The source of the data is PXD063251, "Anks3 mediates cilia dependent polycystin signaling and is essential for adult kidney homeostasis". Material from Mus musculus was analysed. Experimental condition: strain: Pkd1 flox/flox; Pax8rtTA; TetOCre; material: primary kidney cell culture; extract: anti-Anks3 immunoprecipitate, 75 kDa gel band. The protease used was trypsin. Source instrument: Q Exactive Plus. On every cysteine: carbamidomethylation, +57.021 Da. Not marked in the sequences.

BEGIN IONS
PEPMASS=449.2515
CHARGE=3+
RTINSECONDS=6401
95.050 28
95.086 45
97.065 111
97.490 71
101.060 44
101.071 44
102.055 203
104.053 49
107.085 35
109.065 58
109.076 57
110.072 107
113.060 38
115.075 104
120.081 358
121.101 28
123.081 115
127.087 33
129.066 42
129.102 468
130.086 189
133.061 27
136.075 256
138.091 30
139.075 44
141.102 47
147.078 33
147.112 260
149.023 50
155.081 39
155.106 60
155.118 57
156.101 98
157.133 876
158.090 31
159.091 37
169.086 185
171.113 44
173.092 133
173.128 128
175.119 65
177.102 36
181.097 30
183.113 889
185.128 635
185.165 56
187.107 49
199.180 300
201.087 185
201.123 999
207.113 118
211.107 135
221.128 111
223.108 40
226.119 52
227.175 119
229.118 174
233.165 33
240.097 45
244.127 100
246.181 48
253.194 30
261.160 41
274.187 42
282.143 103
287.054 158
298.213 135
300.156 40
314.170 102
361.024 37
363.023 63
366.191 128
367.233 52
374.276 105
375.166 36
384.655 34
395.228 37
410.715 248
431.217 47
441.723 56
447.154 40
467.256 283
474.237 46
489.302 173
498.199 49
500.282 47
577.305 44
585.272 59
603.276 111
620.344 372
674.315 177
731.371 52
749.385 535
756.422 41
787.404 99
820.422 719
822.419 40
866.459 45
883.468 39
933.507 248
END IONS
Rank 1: EVALLAEMDKVK
Assignment confidence: near certain, 99%
Runners-up: none close
Modified residues: none | Formula: C59H104N14O19S | Intensity explained: 44% | From protein: Spermatogenesis-associated serine-rich protein 2 (Spats2, Q8K1N4) | Protein positions: 285-296 | Measured neutral mass: 1344.733 Da | Stretches of unproven order: E1-V2
Peak assignments: y1 (147.112); y2 (246.181); y3 (374.276); y4 (489.302); y5 (620.344); y6 (749.385); y7 (820.422); y7^2 (410.715); y8 (933.507); y8^2 (467.256); b2 (229.118); b3 (300.156); y1-18 (129.102); y1-17 (130.086); y6-18 (731.371); y6-18^2 (366.191); b2-18 (211.107); b3-18 (282.143); b4-18 (395.228); a1 (102.055); a2 (201.123); ALL internal (298.213); LAE internal (314.170); MDK internal (375.166); AEMD internal (447.154); MDKV internal (474.237); immonium M (104.053)